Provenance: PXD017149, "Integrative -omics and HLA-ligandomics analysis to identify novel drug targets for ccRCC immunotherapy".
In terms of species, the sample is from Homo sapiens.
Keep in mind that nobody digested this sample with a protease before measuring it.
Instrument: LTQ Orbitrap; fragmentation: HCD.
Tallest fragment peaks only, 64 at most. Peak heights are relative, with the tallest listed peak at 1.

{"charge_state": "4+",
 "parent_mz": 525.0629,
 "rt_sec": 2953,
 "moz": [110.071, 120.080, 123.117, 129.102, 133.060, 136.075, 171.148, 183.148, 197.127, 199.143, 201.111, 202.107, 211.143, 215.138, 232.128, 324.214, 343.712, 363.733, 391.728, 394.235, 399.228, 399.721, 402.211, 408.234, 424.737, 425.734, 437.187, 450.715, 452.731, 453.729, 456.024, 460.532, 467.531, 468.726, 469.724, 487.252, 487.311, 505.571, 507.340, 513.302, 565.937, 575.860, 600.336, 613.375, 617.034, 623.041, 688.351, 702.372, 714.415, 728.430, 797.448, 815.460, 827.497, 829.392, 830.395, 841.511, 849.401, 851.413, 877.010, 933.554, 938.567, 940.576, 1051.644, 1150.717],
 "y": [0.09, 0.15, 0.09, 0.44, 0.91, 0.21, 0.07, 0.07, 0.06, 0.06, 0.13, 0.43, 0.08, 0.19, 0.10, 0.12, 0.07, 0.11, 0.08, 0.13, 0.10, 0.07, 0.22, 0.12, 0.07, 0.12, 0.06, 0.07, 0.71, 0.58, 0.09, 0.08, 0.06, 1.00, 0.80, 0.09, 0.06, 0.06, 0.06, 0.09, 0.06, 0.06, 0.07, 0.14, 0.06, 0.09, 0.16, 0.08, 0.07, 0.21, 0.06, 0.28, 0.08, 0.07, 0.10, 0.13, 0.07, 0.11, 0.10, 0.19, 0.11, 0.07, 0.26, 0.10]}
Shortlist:
- KSKEQLTPLIKKAGTELVN [90%]
Error: +0.9 ppm | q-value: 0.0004 | Protein match: Apolipoprotein A-II (APOA2, P02652) | Location: 67-85 | Protein's organism: Homo sapiens | Observed mass: 2096.222 Da
Identified fragments: 133.060 (y1), 815.460 (b7), 933.554 (b17++), 201.111 (b5+++), 408.234 (b7++), 877.010 (b16++), 399.228 (b7-H2O++), 232.128 (y2), 513.302 (b9++), 714.415 (b6), 399.721 (b7-NH3++), 797.448 (b7-H2O)